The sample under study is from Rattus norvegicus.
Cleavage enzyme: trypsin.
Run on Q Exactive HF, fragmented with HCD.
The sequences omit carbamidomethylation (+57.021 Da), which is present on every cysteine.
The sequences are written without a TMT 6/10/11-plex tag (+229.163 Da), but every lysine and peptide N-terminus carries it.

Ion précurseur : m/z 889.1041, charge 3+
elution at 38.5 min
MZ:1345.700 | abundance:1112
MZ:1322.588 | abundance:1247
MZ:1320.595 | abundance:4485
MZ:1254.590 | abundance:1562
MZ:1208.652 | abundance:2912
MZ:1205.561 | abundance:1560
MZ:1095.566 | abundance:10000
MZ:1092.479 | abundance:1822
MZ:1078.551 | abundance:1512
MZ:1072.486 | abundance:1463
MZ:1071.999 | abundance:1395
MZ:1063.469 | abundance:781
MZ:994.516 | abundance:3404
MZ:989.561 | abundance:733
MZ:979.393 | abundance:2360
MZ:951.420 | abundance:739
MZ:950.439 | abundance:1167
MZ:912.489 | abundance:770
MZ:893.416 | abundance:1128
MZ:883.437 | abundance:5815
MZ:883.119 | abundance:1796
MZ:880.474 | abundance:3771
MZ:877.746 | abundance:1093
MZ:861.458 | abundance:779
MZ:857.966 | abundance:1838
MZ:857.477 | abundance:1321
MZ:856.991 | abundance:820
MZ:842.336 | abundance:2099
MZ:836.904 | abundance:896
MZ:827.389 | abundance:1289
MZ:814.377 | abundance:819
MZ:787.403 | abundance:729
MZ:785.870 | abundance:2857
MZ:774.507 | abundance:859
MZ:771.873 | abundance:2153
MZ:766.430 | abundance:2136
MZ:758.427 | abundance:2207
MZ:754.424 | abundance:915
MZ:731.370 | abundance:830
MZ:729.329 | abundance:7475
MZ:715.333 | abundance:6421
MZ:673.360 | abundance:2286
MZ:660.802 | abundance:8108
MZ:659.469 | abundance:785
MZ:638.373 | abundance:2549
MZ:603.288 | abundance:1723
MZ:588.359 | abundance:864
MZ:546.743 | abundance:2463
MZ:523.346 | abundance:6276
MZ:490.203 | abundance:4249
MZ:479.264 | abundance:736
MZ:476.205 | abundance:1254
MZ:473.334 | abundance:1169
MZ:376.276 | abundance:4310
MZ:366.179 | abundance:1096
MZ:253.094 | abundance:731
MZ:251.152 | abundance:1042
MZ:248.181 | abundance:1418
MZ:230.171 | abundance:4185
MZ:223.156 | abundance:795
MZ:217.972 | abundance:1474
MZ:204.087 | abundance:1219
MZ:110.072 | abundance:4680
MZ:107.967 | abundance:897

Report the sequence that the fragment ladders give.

A neutral mass of 2664.290 Da follows from the precursor at m/z 889.1041 with charge 3+.

Here is the y series, read from the C-terminus and starting from water plus a proton (19.018):
y1 376.276: +357.258 = K(+229.16)
y2 523.346: +147.070 = F
y3 638.373: +115.027 = D
y4 766.430: +128.057 = Q
y5 880.474: +114.044 = N
y6 994.516: +114.042 = N
y7 1095.566: +101.050 = T
y8 1208.652: +113.086 = L/I
y9 1345.700: +137.048 = H
MH+ - last y ion: 1319.60 = a gap, left open

We read the b series from the N-terminus, starting from a proton (1.007):
b? 842.336: +841.329 = a gap, left open
b? 979.393: +137.057 = H
b? 1092.479: +113.086 = L/I
b? 1205.561: +113.082 = L/I
b? 1320.595: +115.034 = D

Putting the steps together: {841.329}HLLDHLTNNQDFK. This is not a full sequence. Each L may be isoleucine.

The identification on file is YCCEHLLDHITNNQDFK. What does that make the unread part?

(+229.16)-YC(+57.02)C(+57.02)E weighs 841.330, for the gap of 841.329.
The peptide's calculated mass is 2664.283 Da.

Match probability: 99%
Peak annotations: imm. H = 110.07, internal-HL-CO = 223.16, intact tag = 230.17, internal-HL = 251.15, internal-DH = 253.09, internal-LDH = 366.18, y1 = 376.28, internal-HLLD = 479.26, b5^2 = 490.20, y2 = 523.35, b6^2 = 546.74, b7^2 = 603.29, y3 = 638.37, b8^2 = 660.80, y9^2 = 673.36, b9^2 = 729.33, y4 = 766.43, b10^2 = 785.87, y11^2 = 787.40, b11-H2O^2 = 827.39, b4 = 842.34, y5 = 880.47, parent-NH3^3 = 883.44, b12^2 = 893.42, y13^2 = 912.49, b13^2 = 950.44, b5 = 979.39, y6 = 994.52, b15-NH3^2 = 1063.47, y7-NH3 = 1078.55, b6 = 1092.48, y7 = 1095.57, b7 = 1205.56, y8 = 1208.65, b8 = 1320.60, y9 = 1345.70